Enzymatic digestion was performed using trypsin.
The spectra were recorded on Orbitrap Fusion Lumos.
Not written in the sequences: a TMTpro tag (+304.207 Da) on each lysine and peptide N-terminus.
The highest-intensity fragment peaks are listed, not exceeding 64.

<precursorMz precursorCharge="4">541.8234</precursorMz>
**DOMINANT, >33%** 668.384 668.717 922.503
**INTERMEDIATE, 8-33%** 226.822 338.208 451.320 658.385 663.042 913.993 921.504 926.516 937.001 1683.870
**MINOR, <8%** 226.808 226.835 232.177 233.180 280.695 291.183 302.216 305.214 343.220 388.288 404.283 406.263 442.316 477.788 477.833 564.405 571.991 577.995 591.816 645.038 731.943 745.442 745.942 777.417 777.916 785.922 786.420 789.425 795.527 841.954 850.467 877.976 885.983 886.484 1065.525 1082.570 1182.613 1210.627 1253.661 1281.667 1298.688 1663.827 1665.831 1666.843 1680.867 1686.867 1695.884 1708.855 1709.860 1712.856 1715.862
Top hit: VRDMFEQAKK
Posterior probability: 90%
Could also be: none
PTMs: only the fixed ones
Calculated mass: 2163.2656 Da
Error: -0.5 ppm
Bonds covered: 7 of 9
Order not fixed by the main ion series: M4-E6
Matched peaks:
- 451.320: y1
- 442.316: y2^2
- 477.833: y3^2
- 745.442: y7^2
- 404.283: b1
- 280.695: b2^2
- 338.208: b3^2
- 1082.570: b6
- 1210.627: b7
- 1281.667: b8
- 571.991: b9^3
- 658.385: b3-NH3
- 789.425: b4-NH3
- 1065.525: b6-NH3
- 1253.661: a8
- 305.214: whole tag
- 745.942: y7^2 isotope